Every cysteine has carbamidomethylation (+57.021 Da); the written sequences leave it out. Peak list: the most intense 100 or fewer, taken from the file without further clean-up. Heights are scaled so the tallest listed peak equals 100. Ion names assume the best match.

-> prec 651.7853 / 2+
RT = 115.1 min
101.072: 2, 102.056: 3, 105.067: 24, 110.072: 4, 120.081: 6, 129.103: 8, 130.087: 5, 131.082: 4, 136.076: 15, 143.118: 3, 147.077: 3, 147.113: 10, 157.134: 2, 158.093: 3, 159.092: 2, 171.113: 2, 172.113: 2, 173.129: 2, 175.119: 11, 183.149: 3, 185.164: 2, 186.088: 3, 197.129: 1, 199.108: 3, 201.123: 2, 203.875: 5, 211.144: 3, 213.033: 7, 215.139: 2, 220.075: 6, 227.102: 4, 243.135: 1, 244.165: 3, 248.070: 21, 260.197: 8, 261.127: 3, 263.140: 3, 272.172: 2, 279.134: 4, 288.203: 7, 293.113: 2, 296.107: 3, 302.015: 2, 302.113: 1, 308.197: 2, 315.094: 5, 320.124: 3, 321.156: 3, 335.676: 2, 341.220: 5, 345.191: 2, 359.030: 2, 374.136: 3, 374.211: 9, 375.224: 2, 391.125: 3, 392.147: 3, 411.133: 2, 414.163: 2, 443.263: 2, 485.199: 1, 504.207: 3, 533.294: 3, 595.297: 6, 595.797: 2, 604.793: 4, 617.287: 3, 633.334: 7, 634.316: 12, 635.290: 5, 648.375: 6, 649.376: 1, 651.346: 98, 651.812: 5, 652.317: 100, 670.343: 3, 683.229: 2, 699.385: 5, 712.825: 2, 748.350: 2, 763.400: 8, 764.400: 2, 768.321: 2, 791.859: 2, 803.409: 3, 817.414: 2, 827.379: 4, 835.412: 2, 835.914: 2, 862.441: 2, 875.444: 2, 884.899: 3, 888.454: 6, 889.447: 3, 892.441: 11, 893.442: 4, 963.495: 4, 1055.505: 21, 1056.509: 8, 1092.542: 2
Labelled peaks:
102.056  E immonium
129.103  y1-H2O
130.087  y1-NH3
136.076  Y immonium
147.113  y1
159.092  W immonium
220.075  a2
248.070  b2
260.197  y2
391.125  internal DGW(+31.99)
411.133  b3
504.207  internal DGW(+31.99)L
648.375  y5
649.376  y5 iso1
763.400  y6
764.400  y6 iso1
892.441  y7
893.442  y7 iso1
1055.505  y8
1056.509  y8 iso1
Possible sequences:
- SCYEDGW(+31.99)LIK 85%
Modifications: dioxidation on W7
Elemental formula: C57H83N13O20S
Monoisotopic mass: 1301.5598 Da
Precursor mass error: -2.9 ppm
Intensity explained: 23%
Backbone bonds with an ion: 6 of 9
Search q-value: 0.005
Protein: Glycine cleavage system H protein, mitochondrial (GCSH, P23434)
Residues: 137-146
Organism: Homo sapiens
Measured neutral mass: 1301.556 Da
Residues whose order the peaks leave open: S1-C2, G6-L8

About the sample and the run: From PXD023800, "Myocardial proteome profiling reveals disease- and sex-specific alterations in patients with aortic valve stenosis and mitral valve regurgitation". Species sampled: Homo sapiens. Sample conditions: run type: pooled QC; method: Q Exactive HF-X, label-free data-dependent acquisition, unfractionated. Enzyme: trypsin. Note that fragmentation was by HCD.